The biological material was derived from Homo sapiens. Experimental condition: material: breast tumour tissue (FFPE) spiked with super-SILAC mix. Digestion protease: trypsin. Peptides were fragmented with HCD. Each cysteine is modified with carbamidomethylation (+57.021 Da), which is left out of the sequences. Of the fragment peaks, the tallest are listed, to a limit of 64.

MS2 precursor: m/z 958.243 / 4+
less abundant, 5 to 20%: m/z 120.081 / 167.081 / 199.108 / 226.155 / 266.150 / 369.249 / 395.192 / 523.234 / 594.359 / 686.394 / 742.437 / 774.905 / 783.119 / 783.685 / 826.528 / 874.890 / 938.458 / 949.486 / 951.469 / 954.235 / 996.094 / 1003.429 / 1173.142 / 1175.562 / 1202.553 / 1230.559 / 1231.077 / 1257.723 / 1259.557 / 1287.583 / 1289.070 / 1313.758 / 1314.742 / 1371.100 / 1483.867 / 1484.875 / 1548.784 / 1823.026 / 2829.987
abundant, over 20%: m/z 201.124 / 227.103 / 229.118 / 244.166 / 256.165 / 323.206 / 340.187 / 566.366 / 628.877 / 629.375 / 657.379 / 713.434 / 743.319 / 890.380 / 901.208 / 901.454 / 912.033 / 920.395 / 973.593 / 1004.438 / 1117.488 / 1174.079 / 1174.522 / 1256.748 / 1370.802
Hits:
  [Acetyl]-VEPKSCDKTHTCPPCPAPELLGGPSVFLFPPKPK, favoured, 65%
  VEPK[Acetyl]SCDKTHTCPPCPAPELLGGPSVFLFPPKPK, outside chance, 15%
  VEPKSCDK[Acetyl]THTCPPCPAPELLGGPSVFLFPPKPK, outside chance, 10%
Ions assigned, taking the likeliest candidate:
m/z 120.081: Imm-F
m/z 199.108: int. EP-28
m/z 226.155: y2-18
m/z 227.103: int. EP
m/z 244.166: y2
m/z 266.150: int. PAP
m/z 323.206: int. PPK
m/z 340.187: a3
m/z 395.192: int. PAPE
m/z 523.234: int. PPCPA
m/z 566.366: y5
m/z 628.877: y11(2+)
m/z 629.375: y11(2+) isotope
m/z 657.379: y12(2+)
m/z 713.434: y6
m/z 742.437: y14(2+)
m/z 743.319: b12(2+)
m/z 826.528: y7
m/z 912.033: y17(2+)
m/z 920.395: b15(2+)
m/z 973.593: y8
m/z 1004.438: b17(2+)
m/z 1117.488: b19(2+)
m/z 1173.142: y22(2+)
m/z 1230.559: b21(2+)
m/z 1256.748: y11
m/z 1287.583: b23(2+)
m/z 1313.758: y12
m/z 1370.802: y13
m/z 1371.100: b25-17(2+)
m/z 1483.867: y14
m/z 1484.875: y14 isotope
m/z 1823.026: y17